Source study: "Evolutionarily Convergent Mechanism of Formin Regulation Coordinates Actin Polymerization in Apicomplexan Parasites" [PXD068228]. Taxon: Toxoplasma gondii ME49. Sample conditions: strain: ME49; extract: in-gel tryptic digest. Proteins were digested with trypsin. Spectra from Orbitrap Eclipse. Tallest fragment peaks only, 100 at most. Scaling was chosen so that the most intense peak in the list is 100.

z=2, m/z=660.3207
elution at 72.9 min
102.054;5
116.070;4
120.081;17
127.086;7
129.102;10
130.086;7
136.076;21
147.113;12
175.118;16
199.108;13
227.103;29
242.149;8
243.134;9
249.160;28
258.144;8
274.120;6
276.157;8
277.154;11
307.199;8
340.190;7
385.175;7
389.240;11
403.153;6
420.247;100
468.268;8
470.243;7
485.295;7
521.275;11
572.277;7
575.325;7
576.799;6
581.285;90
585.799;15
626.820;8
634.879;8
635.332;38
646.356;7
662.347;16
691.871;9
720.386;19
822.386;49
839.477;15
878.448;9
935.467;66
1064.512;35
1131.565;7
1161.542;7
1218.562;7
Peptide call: TGPELC[Carbamidomethyl]SWLEK
Posterior probability: 0.99
Modifications: carbamidomethylation on C6; Monoisotopic mass: 1318.6227 Da; Explained intensity: 51%; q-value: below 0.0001; Protein: Dense granule protein GRA12 (TGME49_275860, S8GJ92); Protein positions: 94-104; Species: Toxoplasma gondii; Stretches of unproven order: none
Ion assignments: 102.054 [Imm-E]; 129.102 [y1-H2O]; 130.086 [y1-NH3]; 147.113 [y1]; 199.108 [internal PE-CO]; 227.103 [internal PE]; 243.134 [internal EL]; 258.144 [y2-H2O]; 274.120 [internal SW]; 276.157 [y2]; 340.190 [internal PEL]; 385.175 [b4]; 389.240 [y3]; 572.277 [y9-H2O++]; 575.325 [y4]; 581.285 [y9++]; 662.347 [y5]; 822.386 [y6]; 935.467 [y7]; 1064.512 [y8]; 1161.542 [y9]; 1218.562 [y10]